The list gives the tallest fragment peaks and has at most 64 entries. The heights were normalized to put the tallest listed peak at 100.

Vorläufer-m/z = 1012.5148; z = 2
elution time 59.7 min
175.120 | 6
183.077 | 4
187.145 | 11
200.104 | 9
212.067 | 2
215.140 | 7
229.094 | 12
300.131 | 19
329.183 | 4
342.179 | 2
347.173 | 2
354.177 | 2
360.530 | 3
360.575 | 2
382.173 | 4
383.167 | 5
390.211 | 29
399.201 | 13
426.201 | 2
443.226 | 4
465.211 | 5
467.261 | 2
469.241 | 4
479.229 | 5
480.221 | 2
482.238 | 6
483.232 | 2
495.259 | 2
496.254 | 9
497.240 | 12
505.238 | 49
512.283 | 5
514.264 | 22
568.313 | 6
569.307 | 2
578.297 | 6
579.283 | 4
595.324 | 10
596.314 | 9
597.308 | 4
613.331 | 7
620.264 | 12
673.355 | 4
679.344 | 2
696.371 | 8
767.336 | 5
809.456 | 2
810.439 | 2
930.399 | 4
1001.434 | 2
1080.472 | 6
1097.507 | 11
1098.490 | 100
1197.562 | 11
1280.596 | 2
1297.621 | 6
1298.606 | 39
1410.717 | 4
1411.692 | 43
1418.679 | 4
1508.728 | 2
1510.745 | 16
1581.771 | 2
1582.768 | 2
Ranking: {"TINNAVITVPAYFN(+0.98)DSQR": "99%"}
Modifications: deamidation on N14; Elemental formula: C89H138N24O30; Calculated mass: 2023.0011 Da; Precursor mass error: +6.9 ppm; Explained intensity: 75%; Neutral mass: 2023.015 Da; Order not shown by the fragments: T1-I2, S16-Q17
What each peak is: y1 175.120 | a2 187.145 | b2 215.140 | internal NN 229.094 | internal NNA 300.131 | b3 329.183 | internal INN 342.179 | y3 390.211 | internal NNAV 399.201 | b4-NH3 426.201 | b4 443.226 | internal PAYF 479.229 | b5-H2O 496.254 | b5-NH3 497.240 | y4 505.238 | b5 514.264 | b6-H2O 595.324 | b6 613.331 | y5 620.264 | y6 767.336 | b8-H2O 809.456 | b8-NH3 810.439 | y7 930.399 | y8 1001.434 | y9-H2O 1080.472 | y9 1098.490 | y10 1197.562 | y11-H2O 1280.596 | y11 1298.606 | y12 1411.692

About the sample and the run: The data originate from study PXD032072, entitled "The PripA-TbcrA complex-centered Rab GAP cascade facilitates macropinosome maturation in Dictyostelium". Sample organism: Dictyostelium discoideum. Digestion protease: trypsin. Spectra were acquired by HCD fragmentation; the instrument was Q Exactive.